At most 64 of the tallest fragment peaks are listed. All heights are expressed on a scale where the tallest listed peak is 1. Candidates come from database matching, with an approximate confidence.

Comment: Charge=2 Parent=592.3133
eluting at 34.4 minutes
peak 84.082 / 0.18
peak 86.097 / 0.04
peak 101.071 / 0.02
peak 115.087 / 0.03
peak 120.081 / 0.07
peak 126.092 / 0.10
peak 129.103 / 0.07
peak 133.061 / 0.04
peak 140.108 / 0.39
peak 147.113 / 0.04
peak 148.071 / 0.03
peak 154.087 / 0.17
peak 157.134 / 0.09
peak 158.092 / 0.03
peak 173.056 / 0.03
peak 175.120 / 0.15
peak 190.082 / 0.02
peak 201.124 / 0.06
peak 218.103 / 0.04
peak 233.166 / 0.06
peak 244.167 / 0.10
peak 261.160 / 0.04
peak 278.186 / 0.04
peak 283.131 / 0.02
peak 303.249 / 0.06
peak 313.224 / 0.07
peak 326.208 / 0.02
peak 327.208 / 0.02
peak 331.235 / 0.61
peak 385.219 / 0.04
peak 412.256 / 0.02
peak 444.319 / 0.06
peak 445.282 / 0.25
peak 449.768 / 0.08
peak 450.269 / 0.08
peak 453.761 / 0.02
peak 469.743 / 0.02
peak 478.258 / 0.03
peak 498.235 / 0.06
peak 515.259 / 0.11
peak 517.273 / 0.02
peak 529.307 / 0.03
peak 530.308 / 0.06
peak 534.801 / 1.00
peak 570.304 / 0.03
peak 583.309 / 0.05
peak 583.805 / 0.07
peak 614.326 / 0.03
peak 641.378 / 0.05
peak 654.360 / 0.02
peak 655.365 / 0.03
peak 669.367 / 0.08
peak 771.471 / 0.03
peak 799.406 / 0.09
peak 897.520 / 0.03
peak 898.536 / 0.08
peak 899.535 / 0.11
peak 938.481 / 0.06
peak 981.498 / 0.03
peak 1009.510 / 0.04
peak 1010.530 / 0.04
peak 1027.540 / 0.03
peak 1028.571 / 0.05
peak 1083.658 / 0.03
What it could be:
- DLRGQVPGGER (confidence 99%)
Matched intensity: 37%
Backbone bonds with an ion: 6 of 10
Protein match: Mapk-regulated corepressor-interacting protein 1 (MCRIP1, C9JLW8)
Residues the ladder does not order: G4-Q5, P7-E10
Matched peaks: 86.10 (imm. L/I) | 101.07 (imm. Q) | 158.09 (y1-NH3) | 175.12 (y1) | 201.12 (a2) | 385.22 (b3) | 469.74 (y9-NH3²⁺) | 478.26 (y9²⁺) | 498.24 (y5-NH3) | 515.26 (y5) | 534.80 (y10²⁺) | 570.30 (b5) | 583.31 (p-H2O²⁺) | 583.81 (p-NH3²⁺) | 614.33 (y6) | 641.38 (a6) | 669.37 (b6) | 799.41 (y8) | 938.48 (y9-NH3) | 1009.51 (b10)

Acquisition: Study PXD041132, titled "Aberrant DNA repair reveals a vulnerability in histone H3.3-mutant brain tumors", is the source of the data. Sampled organism(s): Homo sapiens. The sample: strain: U2OS; material: cells (histone gel bands from total extract). Digested with trypsin. MS instrument: Q Exactive HF | fragmentation: HCD.